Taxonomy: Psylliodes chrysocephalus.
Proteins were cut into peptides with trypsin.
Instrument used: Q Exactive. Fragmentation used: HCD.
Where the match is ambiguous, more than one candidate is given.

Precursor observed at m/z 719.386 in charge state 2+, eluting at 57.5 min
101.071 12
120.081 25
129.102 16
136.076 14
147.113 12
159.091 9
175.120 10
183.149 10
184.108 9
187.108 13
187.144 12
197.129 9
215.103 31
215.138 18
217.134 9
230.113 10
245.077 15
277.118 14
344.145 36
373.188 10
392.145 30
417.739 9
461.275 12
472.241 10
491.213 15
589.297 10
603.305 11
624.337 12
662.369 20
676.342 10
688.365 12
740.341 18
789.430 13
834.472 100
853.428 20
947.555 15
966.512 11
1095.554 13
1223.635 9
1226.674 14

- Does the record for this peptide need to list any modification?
  Negative.

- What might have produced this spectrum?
  1. VDEFLPIYSQVK: 99%

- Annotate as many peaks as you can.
  * 147.11 = y1
* 461.28 = y4
* 624.34 = y5
* 834.47 = y7
* 417.74 = y7²⁺
* 947.56 = y8
* 215.10 = b2
* 344.15 = b3
* 491.21 = b4
* 129.10 = y1-H2O
* 187.11 = a2
* 245.08 = internal DE
* 277.12 = internal EF
* 392.15 = internal DEF
* 589.30 = internal PIYSQ
* 688.37 = internal PIYSQV
* 101.07 = immonium Q
* 120.08 = immonium F
* 136.08 = immonium Y
Probably co-isolated: LTQELLMSLSM[+15.9949]R/2 at m/z 719.38, with y1 175.12, b2 215.14, b4 472.24, y6 740.34, y7 853.43, y8 966.51, y9 1095.55